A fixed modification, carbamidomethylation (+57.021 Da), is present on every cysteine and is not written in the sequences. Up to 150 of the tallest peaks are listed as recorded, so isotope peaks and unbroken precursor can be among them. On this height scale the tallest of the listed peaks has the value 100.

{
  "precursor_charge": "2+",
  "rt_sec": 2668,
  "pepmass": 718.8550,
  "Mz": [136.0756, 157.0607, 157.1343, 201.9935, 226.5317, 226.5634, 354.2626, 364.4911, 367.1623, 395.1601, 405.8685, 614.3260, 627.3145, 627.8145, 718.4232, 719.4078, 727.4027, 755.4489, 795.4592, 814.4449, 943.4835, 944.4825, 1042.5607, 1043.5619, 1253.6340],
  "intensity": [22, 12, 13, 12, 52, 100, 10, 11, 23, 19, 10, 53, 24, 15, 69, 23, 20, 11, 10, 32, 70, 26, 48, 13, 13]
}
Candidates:
  SSGYVESLPENVR, 90%
PTMs: none
Elemental formula: C61H97N17O23
Theoretical neutral mass: 1435.6943 Da
Bonds covered: 5 of 12
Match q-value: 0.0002
Observed mass: 1435.695 Da
Stretches of unproven order: S1-Y4, P9-R13
Peak annotations: immonium Y at 136.0756 | b2-18 at 157.0607 | a4 at 367.1623 | b4 at 395.1601 | y5 at 614.3260 | y6 at 727.4027 | y7 at 814.4449 | y8 at 943.4835 | y8 13C at 944.4825 | y9 at 1042.5607 | y9 13C at 1043.5619

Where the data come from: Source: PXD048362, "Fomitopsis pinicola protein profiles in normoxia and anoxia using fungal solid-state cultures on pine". Taxon: Fomitopsis pinicola. Protease: trypsin. Instrument | Orbitrap Exploris 480.